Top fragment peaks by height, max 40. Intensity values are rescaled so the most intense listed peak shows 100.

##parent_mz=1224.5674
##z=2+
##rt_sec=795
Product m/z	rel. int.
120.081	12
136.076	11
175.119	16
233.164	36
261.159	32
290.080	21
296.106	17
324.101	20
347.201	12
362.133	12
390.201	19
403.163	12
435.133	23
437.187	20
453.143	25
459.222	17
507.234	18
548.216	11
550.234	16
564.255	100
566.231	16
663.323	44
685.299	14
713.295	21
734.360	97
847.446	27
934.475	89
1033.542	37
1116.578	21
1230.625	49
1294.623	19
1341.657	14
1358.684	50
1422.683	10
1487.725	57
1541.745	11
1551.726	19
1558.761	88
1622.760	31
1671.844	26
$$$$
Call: FIEC[Carbamidomethyl]YIAEQNM[Oxidation]VSIAVGC[Carbamidomethyl]ATR
Assignment confidence: 0.99
PTMs: carbamidomethylation on C4, oxidation on M11 and carbamidomethylation on C18; Formula: C104H166N28O34S3; Monoisotopic mass: 2447.1283 Da; Mass error: -3.3 ppm; Intensity explained: 94%; Backbone bonds with an ion: 17 of 20; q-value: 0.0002; Neutral mass: 2447.120 Da
Peak assignments: 120.081 -> imm F | 136.076 -> imm Y | 175.119 -> y(1) | 233.164 -> a(2) | 261.159 -> b(2) | 290.080 -> internal-EC[Carbamidomethyl] | 296.106 -> internal-C[Carbamidomethyl]Y-CO | 324.101 -> internal-C[Carbamidomethyl]Y | 347.201 -> y(3) | 390.201 -> b(3) | 403.163 -> internal-IEC[Carbamidomethyl] | 435.133 -> internal-EC[Carbamidomethyl]Y-H2O | 437.187 -> internal-C[Carbamidomethyl]YI | 453.143 -> internal-EC[Carbamidomethyl]Y | 507.234 -> y(4) | 550.234 -> b(4) | 564.255 -> y(5) | 566.231 -> internal-IEC[Carbamidomethyl]Y | 663.323 -> y(6) | 685.299 -> a(5) | 713.295 -> b(5) | 734.360 -> y(7) | 847.446 -> y(8) | 934.475 -> y(9) | 1033.542 -> y(10) | 1116.578 -> y(11)-CH4SO | 1230.625 -> y(12)-CH4SO | 1294.623 -> y(12) | 1358.684 -> y(13)-CH4SO | 1422.683 -> y(13) | 1487.725 -> y(14)-CH4SO | 1551.726 -> y(14) | 1558.761 -> y(15)-CH4SO | 1622.760 -> y(15) | 1671.844 -> y(16)-CH4SO

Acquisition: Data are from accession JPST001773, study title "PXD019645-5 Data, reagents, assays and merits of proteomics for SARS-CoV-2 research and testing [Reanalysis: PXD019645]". Cleavage enzyme: trypsin. The instrument was Orbitrap Fusion Lumos.